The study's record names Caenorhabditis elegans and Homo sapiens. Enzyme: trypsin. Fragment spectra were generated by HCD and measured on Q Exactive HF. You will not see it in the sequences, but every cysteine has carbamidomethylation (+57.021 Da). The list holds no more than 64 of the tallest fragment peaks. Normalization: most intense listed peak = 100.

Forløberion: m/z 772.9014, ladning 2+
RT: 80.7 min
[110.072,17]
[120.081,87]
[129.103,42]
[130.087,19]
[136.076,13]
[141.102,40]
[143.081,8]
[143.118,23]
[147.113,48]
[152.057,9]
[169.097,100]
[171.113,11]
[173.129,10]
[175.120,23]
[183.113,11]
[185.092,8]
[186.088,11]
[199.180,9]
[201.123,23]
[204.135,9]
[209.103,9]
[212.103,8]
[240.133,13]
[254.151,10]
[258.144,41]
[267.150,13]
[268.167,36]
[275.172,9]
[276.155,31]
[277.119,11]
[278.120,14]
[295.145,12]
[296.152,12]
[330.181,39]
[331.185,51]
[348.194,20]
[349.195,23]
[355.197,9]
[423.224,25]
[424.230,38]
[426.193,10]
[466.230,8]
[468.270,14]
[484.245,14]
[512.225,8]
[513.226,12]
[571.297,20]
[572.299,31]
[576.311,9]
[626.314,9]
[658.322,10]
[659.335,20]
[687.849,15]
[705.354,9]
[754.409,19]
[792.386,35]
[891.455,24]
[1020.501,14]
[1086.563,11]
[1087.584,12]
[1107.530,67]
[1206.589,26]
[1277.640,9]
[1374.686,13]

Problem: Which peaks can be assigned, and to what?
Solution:
175.120  y1 +R
576.311  y5
705.354  y6 +E
792.386  y7 +S
891.455  y8 +V
1020.501  y9 +E
1107.530  y10 +S
1206.589  y11 +V
1277.640  y12 +A
1374.686  y13 +P
687.849  y13^2+
171.113  b2 +AV
268.167  b3 +P
143.118  a2
240.133  internal AVS-H2O
258.144  internal AVS
355.197  internal PAVS
484.245  internal PAVSE

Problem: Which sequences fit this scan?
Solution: AVPAVSEVSESNLSR [high, 99%]

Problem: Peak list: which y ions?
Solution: y1, y5, y6, y7, y8, y9, y10, y11, y12 and y13.

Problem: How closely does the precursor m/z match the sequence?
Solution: That is an error of +2.6 ppm, since the calculated m/z is 772.8994.

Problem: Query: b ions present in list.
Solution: b2 and b3.